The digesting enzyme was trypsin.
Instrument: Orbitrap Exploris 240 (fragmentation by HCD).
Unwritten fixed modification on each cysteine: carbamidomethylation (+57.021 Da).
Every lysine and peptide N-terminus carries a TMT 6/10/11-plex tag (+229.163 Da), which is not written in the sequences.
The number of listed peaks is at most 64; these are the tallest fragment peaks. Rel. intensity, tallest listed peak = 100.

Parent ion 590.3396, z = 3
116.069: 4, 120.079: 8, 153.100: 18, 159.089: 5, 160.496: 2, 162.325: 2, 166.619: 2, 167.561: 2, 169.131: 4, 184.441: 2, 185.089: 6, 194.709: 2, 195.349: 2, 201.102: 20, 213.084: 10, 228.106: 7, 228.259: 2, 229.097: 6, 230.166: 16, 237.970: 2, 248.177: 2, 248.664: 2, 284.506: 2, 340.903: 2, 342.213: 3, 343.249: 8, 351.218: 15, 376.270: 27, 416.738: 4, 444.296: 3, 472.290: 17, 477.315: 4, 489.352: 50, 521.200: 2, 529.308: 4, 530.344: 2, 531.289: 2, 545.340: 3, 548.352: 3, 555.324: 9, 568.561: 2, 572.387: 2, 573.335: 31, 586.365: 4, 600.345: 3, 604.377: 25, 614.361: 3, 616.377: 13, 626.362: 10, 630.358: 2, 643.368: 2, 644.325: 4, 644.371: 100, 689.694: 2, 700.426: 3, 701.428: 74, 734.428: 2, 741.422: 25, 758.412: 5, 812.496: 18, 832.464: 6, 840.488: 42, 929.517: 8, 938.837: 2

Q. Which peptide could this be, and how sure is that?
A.
1. LQ(+0.98)TAPVPMPDLK - 0.99

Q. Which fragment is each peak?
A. 376.270 is y1, 489.352 is y2, 604.377 is y3, 701.428 is y4, 351.218 is y4^2, 832.464 is y5, 416.738 is y5^2, 929.517 is y6, 343.249 is b1, 472.290 is b2, 573.335 is b3, 644.371 is b4, 741.422 is b5, 840.488 is b6, 586.365 is y3-18, 342.213 is y4-18^2, 555.324 is b3-18, 626.362 is b4-18, 444.296 is a2, 545.340 is a3, 616.377 is a4, 812.496 is a6, 185.089 is int(PD-28), 201.102 is int(PM-28), 213.084 is int(PD), 229.097 is int(PM), 230.166 is intact tag